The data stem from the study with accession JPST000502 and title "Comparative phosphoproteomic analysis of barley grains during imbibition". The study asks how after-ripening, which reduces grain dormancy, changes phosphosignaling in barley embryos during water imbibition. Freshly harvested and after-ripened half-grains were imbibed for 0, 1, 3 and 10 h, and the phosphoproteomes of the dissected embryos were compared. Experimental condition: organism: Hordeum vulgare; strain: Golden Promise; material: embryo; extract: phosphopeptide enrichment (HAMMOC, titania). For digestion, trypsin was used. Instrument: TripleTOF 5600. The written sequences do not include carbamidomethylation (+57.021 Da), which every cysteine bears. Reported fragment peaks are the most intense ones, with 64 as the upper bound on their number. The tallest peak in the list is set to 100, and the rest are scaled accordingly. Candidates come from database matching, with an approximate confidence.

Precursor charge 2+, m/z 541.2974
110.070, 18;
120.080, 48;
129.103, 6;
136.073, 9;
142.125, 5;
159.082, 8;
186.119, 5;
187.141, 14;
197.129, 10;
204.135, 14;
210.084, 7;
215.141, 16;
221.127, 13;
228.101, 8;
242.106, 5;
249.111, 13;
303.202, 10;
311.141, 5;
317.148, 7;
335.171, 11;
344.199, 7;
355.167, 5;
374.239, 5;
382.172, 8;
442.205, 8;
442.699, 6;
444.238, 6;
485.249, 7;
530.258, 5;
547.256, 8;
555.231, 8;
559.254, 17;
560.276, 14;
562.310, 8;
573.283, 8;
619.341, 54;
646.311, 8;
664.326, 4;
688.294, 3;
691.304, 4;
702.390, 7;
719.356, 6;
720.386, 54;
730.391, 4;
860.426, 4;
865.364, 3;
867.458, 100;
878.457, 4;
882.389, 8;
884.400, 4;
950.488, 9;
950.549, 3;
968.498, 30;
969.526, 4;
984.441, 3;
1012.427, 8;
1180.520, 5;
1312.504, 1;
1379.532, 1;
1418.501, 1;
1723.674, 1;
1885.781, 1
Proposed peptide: ITFTGSTAVGK
Chance of being right: 0.99
PTMs: none; Theoretical neutral mass: 1080.5815 Da; Explained intensity: 58%; Measured neutral mass: 1080.580 Da; Order not shown by the fragments: S6-T7, G10-K11
Interpreted peaks: Imm-F = 120.080 | y1-18 = 129.103 | a2 = 187.141 | b2-18 = 197.129 | y2 = 204.135 | b2 = 215.141 | y3 = 303.202 | b3-18 = 344.199 | y4 = 374.239 | y6 = 562.310 | y7 = 619.341 | y8-18 = 702.390 | y8 = 720.386 | y9 = 867.458 | b9 = 878.457 | y10-18 = 950.488 | y10 = 968.498